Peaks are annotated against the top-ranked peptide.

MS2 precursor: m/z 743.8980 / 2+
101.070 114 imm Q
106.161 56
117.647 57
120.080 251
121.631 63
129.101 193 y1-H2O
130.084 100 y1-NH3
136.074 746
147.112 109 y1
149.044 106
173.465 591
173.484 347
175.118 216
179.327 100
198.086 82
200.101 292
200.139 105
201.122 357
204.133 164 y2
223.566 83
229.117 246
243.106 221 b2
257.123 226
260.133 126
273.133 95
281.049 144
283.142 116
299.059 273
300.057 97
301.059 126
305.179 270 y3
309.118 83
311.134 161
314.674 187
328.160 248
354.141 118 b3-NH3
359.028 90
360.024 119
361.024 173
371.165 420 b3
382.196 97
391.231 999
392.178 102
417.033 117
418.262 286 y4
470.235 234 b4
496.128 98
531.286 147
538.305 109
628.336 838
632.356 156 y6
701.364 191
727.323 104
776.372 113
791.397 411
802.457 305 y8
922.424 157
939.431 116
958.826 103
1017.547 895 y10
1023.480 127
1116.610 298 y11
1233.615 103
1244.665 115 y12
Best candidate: (carb)-AQQVSQGLDVLTGK
Conf.: good, 90%
Monoisotopic mass: 1485.7787 Da
Precursor mass error: +1.8 ppm
Bonds covered: 9 of 13
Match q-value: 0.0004

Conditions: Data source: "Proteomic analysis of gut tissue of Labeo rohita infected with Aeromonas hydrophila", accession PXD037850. The sample comes from Labeo rohita. Recorded for this sample: material: intestine tissue; treatment: vehicle (PBS injection); time: 48 hours post infection. The proteins had been digested by trypsin. Instrument: Orbitrap Fusion, HCD.